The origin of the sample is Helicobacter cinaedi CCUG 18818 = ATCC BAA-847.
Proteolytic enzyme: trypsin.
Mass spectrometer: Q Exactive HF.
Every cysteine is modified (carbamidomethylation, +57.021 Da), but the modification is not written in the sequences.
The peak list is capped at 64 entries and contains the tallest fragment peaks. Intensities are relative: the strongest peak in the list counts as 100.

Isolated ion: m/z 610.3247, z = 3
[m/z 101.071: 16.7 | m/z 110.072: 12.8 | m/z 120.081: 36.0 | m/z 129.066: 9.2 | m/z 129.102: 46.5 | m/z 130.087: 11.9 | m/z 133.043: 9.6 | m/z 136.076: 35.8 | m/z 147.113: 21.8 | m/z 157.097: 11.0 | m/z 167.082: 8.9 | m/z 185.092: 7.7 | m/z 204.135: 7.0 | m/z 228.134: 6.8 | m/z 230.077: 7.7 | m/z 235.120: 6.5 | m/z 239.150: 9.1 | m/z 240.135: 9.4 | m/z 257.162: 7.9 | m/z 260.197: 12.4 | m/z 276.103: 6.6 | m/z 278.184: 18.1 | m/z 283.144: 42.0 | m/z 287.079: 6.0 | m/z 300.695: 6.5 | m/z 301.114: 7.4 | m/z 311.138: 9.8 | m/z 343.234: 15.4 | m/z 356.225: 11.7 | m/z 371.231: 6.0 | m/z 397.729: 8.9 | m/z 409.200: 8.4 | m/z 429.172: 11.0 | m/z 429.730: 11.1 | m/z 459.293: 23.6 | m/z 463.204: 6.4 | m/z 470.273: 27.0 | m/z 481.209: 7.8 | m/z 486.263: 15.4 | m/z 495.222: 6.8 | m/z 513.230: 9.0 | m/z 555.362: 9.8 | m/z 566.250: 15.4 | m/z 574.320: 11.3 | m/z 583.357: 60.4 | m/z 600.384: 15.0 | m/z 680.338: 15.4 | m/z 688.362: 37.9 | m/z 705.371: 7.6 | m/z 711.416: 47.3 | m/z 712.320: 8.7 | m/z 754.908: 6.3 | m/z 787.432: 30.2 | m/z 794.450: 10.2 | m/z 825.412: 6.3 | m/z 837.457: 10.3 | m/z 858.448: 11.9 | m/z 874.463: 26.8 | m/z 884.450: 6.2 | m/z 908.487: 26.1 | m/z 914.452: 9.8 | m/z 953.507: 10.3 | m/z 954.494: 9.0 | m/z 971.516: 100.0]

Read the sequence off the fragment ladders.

The neutral mass of the precursor (m/z 610.3247, 3+) is 1827.952 Da.

In the y series, reading runs from the C-terminus and begins at water plus a proton (19.018):
y1 147.113: +128.095 = K
y2 260.197: +113.084 = L/I
y4 459.293: +199.096 = a gap that may be A + Q (this step gives no order)
y5 574.320: +115.027 = D
y6 688.362: +114.042 = N
y7 787.432: +99.070 = V
y8 874.463: +87.031 = S
y9 971.516: +97.053 = P
Last y ion to whole peptide (MH+): 857.44 = a gap of unknown composition

From a start of one proton (1.007), the b ions read from the N-terminal end:
b2 257.162: +256.155 = a gap that may be K + Q (this step gives no order)
b3 356.225: +99.063 = V
b 470.273: +114.048 = perhaps N, or G + G
b 583.357: +113.084 = L/I
b 711.416: +128.059 = Q
b 858.448: +147.032 = M(+15.99)

What the steps support is <256.155>V<114.048>LQM(+15.99)PSVND<199.096>LK; they leave the rest open. Leu and Ile weigh the same, so both are written L.

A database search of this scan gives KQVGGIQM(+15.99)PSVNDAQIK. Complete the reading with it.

The gap of 256.155 is KQ, calculated 256.154.
The gap of 114.048 is GG, calculated 114.043.
The gap of 199.096 is AQ, calculated 199.096.
Peptide mass: 1827.951 Da (calculated).

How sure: confident
Labelled peaks: y9 971.516, b6 583.357, b7 711.416, y1-H2O 129.102, y6 688.362, b2-H2O^2 120.081, y7 787.432, b5 470.273, y8 874.463, y4 459.293, y1 147.113, imm Q 101.071, y9^2 486.263, y2 260.197, y1-NH3 130.087, b8 858.448, b3 356.225, y5 574.320, b8^2 429.730, internal NDAQ 429.172, internal VG 157.097, y9-H2O 953.507, b8-CH4SO 794.450, a6 555.362, b2-NH3 240.135, b2-H2O 239.150, internal PSVND 513.230, y9-NH3 954.494, internal PS-H2O 167.082, b2 257.162, internal PS 185.092, internal ND 230.077, internal NDA 301.114, internal QV 228.134, internal QM(+15.99) 276.103, y3-NH3 371.231